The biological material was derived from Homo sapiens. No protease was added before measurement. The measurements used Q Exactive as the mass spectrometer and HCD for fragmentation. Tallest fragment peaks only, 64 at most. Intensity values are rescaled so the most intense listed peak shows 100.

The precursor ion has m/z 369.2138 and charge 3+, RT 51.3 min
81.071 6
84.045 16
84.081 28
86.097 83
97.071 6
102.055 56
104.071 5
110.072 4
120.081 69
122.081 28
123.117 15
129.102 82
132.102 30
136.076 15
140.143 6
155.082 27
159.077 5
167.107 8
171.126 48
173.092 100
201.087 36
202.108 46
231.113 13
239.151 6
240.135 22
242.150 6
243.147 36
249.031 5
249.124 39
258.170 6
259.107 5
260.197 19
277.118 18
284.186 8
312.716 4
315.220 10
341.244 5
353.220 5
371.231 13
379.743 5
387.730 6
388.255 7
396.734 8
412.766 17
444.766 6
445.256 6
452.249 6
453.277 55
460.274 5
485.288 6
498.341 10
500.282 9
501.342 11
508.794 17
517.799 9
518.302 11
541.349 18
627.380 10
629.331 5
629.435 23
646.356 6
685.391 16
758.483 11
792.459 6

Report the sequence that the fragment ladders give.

The precursor m/z of 369.2138 at charge 3+ translates to a neutral mass of 1104.620 Da.

y ladder (C-terminus first), start = water + proton (19.018):
y1 132.102: +113.084 = L/I
y2 260.197: +128.095 = K
y3 388.255: +128.058 = Q
y4 501.342: +113.087 = L/I
y5 629.435: +128.093 = K
y6 758.483: +129.048 = E
MH+ minus the last y ion: 347.14 = a stretch of undetermined residues

Partial sequence: <347.14>EKLQKL. L = Leu or Ile.

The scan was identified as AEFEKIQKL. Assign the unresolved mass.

347.14 = AEF (calculated 347.148)
Its calculated mass is 1104.618 Da, and the precursor gives 1104.620.

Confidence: 99%
Assignments:
173.092: a2
86.097: imm(L/I)
120.081: imm(F)
102.055: imm(E)
453.277: y7^2+
249.124: int. EF-CO
201.087: b2
132.102: y1
84.081: imm(K-NH3)
629.435: y5
260.197: y2
277.118: int. EF
508.794: y8-H2O^2+
84.045: imm(E-H2O)
371.231: y3-NH3
758.483: y6
501.342: y4
518.302: int. FEKI
498.341: int. KIQK
315.220: y5^2+
517.799: y8^2+
388.255: y3
444.766: y7-NH3^2+
242.150: int. IQ
379.743: y6^2+
259.107: int. EF-H2O